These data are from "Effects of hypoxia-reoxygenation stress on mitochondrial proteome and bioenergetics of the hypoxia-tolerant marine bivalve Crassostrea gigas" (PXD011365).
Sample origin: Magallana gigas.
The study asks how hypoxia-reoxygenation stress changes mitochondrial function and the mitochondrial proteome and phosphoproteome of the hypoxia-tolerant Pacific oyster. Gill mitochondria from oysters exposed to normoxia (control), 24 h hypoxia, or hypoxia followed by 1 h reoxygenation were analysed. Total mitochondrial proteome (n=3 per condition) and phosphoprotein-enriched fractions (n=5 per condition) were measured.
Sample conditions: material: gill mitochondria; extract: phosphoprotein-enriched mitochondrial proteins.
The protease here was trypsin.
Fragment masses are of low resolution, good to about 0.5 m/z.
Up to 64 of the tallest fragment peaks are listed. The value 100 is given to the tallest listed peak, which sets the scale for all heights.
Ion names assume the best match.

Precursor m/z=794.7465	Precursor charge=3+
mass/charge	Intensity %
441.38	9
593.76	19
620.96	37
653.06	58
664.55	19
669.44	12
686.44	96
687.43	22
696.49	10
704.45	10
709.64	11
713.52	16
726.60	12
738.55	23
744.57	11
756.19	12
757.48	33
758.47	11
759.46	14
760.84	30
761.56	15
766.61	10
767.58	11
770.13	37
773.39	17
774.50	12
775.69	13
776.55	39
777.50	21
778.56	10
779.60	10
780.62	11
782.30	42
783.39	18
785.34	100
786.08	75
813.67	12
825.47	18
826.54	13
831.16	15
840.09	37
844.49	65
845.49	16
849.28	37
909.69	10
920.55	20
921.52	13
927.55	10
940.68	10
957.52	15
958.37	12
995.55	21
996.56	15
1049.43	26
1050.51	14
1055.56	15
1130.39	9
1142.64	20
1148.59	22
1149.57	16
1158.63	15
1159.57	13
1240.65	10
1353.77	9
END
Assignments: 664.55: y13^2, 686.44: y6, 687.43: y6 isotope, 713.52: b13^2, 757.48: y7, 758.47: y7 isotope, 770.13: b14^2, 813.67: b15^2, 840.09: b16-H2O^2, 844.49: y8, 845.49: y8 isotope, 849.28: b16^2, 957.52: y9, 1055.56: b9, 1142.64: b10, 1240.65: y12
Top candidate: KPLTWQTTVSPDAISAPGLEDR (fairly confident, 90%)
Modified residues: none
Calculated mass: 2381.2227 Da
Error: -2.1 ppm
Intensity explained: 33%
Backbone bonds with an ion: 6 of 21
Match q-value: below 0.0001
Neutral mass: 2381.218 Da
Stretches of unproven order: K1-V9, P11-A13, P17-R22